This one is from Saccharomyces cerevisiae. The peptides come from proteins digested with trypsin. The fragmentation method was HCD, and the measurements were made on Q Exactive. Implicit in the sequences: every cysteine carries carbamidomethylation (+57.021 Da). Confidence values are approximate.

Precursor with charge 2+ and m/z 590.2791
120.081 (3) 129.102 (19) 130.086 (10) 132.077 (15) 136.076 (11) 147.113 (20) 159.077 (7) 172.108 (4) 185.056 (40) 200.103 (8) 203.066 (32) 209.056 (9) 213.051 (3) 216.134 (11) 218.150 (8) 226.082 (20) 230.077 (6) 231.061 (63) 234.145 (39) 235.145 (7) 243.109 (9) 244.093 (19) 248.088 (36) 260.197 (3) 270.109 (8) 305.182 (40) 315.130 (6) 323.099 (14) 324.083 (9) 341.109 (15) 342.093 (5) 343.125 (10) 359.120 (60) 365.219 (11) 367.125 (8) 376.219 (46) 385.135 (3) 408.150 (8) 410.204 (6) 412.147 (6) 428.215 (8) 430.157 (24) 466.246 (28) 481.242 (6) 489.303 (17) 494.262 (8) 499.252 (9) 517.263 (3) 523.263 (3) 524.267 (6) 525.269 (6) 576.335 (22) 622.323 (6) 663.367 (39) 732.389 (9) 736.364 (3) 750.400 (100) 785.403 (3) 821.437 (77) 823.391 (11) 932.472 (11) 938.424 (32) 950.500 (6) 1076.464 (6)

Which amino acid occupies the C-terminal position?
Lysine, symbol K.

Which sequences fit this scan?
1) DDQASSSIAASK	confident, 99%

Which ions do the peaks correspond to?
147.113 is y1, 234.145 is y2, 305.182 is y3, 376.219 is y4, 489.303 is y5, 576.335 is y6, 663.367 is y7, 750.400 is y8, 821.437 is y9, 231.061 is b2, 359.120 is b3, 430.157 is b4, 129.102 is y1-H2O, 130.086 is y1-NH3, 216.134 is y2-H2O, 732.389 is y8-H2O, 932.472 is y10-NH3, 466.246 is y10-H2O++, 213.051 is b2-H2O, 341.109 is b3-H2O, 342.093 is b3-NH3, 412.147 is b4-H2O, 203.066 is a2, 159.077 is internal AS, 172.108 is internal QA-CO, 200.103 is internal QA, 244.093 is internal DQ, 315.130 is internal DQA
Probably mixed in: NQDSNQEFAK [z=2] - 218.150 is y2, 243.109 is b2, 365.219 is y3, 494.262 is y4, 622.323 is y5, 736.364 is y6, 823.391 is y7, 938.424 is y8